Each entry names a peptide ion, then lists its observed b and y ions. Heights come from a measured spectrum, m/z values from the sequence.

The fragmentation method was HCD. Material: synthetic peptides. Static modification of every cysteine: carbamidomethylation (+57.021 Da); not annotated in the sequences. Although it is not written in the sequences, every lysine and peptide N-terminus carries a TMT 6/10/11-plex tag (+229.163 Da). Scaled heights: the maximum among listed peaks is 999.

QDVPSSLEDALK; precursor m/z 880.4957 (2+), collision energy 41
#1 358.229 | 120 (b1)
#2 376.276 | 280 (y1)
#3 473.256 | 999 (b2)
#4 489.360 | 100 (y2)
#5 560.397 | 250 (y3)
#6 572.324 | 250 (b3)
#7 669.377 | 20 (b4)
#8 675.424 | 70 (y4)
#9 756.409 | 30 (b5)
#10 804.466 | 30 (y5)
#11 843.441 | 30 (b6)
#12 917.551 | 20 (y6)
#13 1004.583 | 30 (y7)
#14 1085.568 | 20 (b8)
#15 1091.615 | 20 (y8)
#16 1188.667 | 150 (y9)
#17 1200.595 | 70 (b9)
#18 1271.632 | 20 (b10)
#19 1287.736 | 30 (y10)
#20 1402.763 | 20 (y11)

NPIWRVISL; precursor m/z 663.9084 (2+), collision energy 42
#1 132.102 | 60 (y1)
#2 219.134 | 190 (y2)
#3 344.213 | 999 (b1)
#4 441.266 | 160 (b2)
#5 448.769 | 440 (b5(2+))
#6 498.303 | 90 (b6(2+))
#7 554.350 | 729 (b3)
#8 554.845 | 80 (b7(2+))
#9 587.388 | 60 (y5)
#10 598.361 | 60 (b8(2+))
#11 740.429 | 110 (b4)
#12 773.467 | 100 (y6)
#13 886.551 | 30 (y7)
#14 983.604 | 340 (y8)

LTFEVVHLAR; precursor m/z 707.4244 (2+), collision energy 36
#1 175.119 | 679 (y1)
#2 246.156 | 180 (y2)
#3 343.254 | 569 (b1)
#4 359.240 | 70 (y3)
#5 444.302 | 220 (b2)
#6 496.299 | 110 (y4)
#7 528.308 | 569 (b7(2+))
#8 591.370 | 70 (b3)
#9 595.367 | 60 (y5)
#10 620.369 | 80 (b9(2+))
#11 694.436 | 340 (y6)
#12 720.413 | 569 (b4)
#13 819.481 | 709 (b5)
#14 918.550 | 999 (b6)
#15 970.547 | 300 (y8)
#16 1055.609 | 80 (b7)
#17 1071.595 | 889 (y9)
#18 1239.730 | 230 (b9)

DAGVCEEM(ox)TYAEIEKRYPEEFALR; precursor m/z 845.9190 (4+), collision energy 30
#1 175.119 | 519 (y1)
#2 288.203 | 40 (y2)
#3 345.197 | 290 (b1)
#4 416.234 | 90 (b2)
#5 473.256 | 330 (b3)
#6 506.309 | 180 (y4)
#7 513.294 | 589 (y10(3+))
#8 572.324 | 999 (b4)
#9 590.809 | 80 (y9(2+))
#10 594.003 | 230 (y12(3+))
#11 635.351 | 120 (y5)
#12 637.018 | 60 (y13(3+))
#13 660.697 | 60 (y14(3+))
#14 715.051 | 370 (y15(3+))
#15 732.355 | 410 (b5)
#16 748.734 | 270 (y16(3+))
#17 769.438 | 220 (y10(2+))
#18 786.389 | 40 (b16(3+))
#19 797.745 | 200 (y17(3+))
#20 833.959 | 80 (y11(2+))
#21 840.760 | 170 (y18(3+))
#22 861.397 | 639 (b6)
#23 883.774 | 70 (y19(3+))
#24 890.501 | 190 (y12(2+))
#25 916.108 | 150 (b19(3+))
#26 937.117 | 80 (y20(3+))
#27 955.023 | 270 (y13(2+))
#28 990.541 | 450 (y14(2+))
#29 1012.826 | 70 (y23(3+))
#30 1024.510 | 130 (y8)
#31 1031.824 | 70 (b22(3+))
#32 1069.519 | 90 (b23(3+))
#33 1072.073 | 400 (y15(2+))
#34 1122.597 | 350 (y16(2+))
#35 1196.114 | 90 (y17(2+))

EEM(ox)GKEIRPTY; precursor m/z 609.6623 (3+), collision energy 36
#1 182.081 | 166 (y1)
#2 283.129 | 333 (y2)
#3 359.213 | 500 (b1)
#4 380.182 | 500 (y3)
#5 488.255 | 500 (b2)
#6 525.289 | 166 (b5(2+))
#7 536.283 | 166 (y4)
#8 589.810 | 500 (b6(2+))
#9 596.848 | 833 (y8(2+))
#10 649.367 | 999 (y5)

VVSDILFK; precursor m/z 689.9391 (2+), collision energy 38
#1 329.239 | 919 (b1)
#2 376.276 | 599 (y1)
#3 428.307 | 420 (b2)
#4 515.339 | 130 (b3)
#5 523.344 | 549 (y2)
#6 630.366 | 999 (b4)
#7 636.428 | 400 (y3)
#8 743.450 | 400 (b5)
#9 749.512 | 430 (y4)
#10 856.534 | 400 (b6)
#11 864.539 | 110 (y5)
#12 951.571 | 340 (y6)
#13 1003.603 | 130 (b7)
#14 1050.640 | 400 (y7)

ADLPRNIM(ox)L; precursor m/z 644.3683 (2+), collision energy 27
#1 279.137 | 140 (y2)
#2 301.207 | 90 (b1)
#3 391.740 | 110 (b5(2+))
#4 416.234 | 999 (b2)
#5 448.761 | 70 (b6(2+))
#6 505.303 | 50 (b7(2+))
#7 529.318 | 170 (b3)
#8 578.821 | 200 (b8(2+))
#9 759.418 | 100 (y6)
#10 782.472 | 20 (b5)
#11 872.502 | 370 (y7)
#12 987.529 | 50 (y8)

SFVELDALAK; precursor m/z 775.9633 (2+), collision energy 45
#1 317.202 | 999 (b1)
#2 376.276 | 450 (y1)
#3 447.313 | 360 (y2)
#4 464.271 | 819 (b2)
#5 560.397 | 140 (y3)
#6 563.339 | 460 (b3)
#7 631.434 | 270 (y4)
#8 692.382 | 470 (b4)
#9 746.461 | 60 (y5)
#10 805.466 | 70 (b5)
#11 859.545 | 40 (y6)
#12 920.493 | 480 (b6)
#13 991.530 | 80 (b7)

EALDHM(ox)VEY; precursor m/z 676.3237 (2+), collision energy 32
#1 182.081 | 10 (y1)
#2 311.124 | 10 (y2)
#3 359.213 | 20 (b1)
#4 398.214 | 959 (b5(2+))
#5 430.250 | 30 (b2)
#6 471.731 | 999 (b6(2+))
#7 521.265 | 220 (b7(2+))
#8 543.334 | 50 (b3)
#9 585.787 | 250 (b8(2+))
#10 658.361 | 759 (b4)
#11 694.286 | 20 (y5)
#12 795.420 | 250 (b5)
#13 942.455 | 20 (b6)

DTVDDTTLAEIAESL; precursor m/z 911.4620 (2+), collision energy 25
#1 132.102 | 73 (y1)
#2 219.134 | 219 (y2)
#3 348.177 | 122 (y3)
#4 419.214 | 146 (y4)
#5 532.298 | 122 (y5)
#6 545.313 | 49 (b3)
#7 660.340 | 49 (b4)
#8 661.340 | 49 (y6)
#9 732.377 | 49 (y7)
#10 775.367 | 73 (b5)
#11 876.415 | 146 (b6)
#12 977.462 | 487 (b7)
#13 1090.547 | 682 (b8)
#14 1161.584 | 487 (b9)
#15 1162.584 | 146 (y11)
#16 1290.626 | 999 (b10)
#17 1403.710 | 366 (b11)
#18 1474.747 | 171 (b12)

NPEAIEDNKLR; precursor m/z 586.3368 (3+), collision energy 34
#1 175.119 | 250 (y1)
#2 288.203 | 20 (y2)
#3 323.234 | 30 (y3(2+))
#4 344.213 | 420 (b1)
#5 380.256 | 999 (y4(2+))
#6 437.769 | 250 (y5(2+))
#7 441.266 | 10 (b2)
#8 502.290 | 30 (y6(2+))
#9 558.832 | 30 (y7(2+))
#10 570.308 | 150 (b3)
#11 594.351 | 210 (y8(2+))
#12 641.346 | 210 (b4)
#13 658.872 | 20 (y9(2+))
#14 707.399 | 539 (y10(2+))
#15 735.404 | 110 (b9(2+))
#16 754.430 | 70 (b5)
#17 759.504 | 20 (y4)
#18 791.946 | 130 (b10(2+))
#19 874.531 | 20 (y5)
#20 883.472 | 50 (b6)
#21 998.499 | 150 (b7)
#22 1003.573 | 20 (y6)
#23 1116.657 | 10 (y7)
#24 1187.695 | 10 (y8)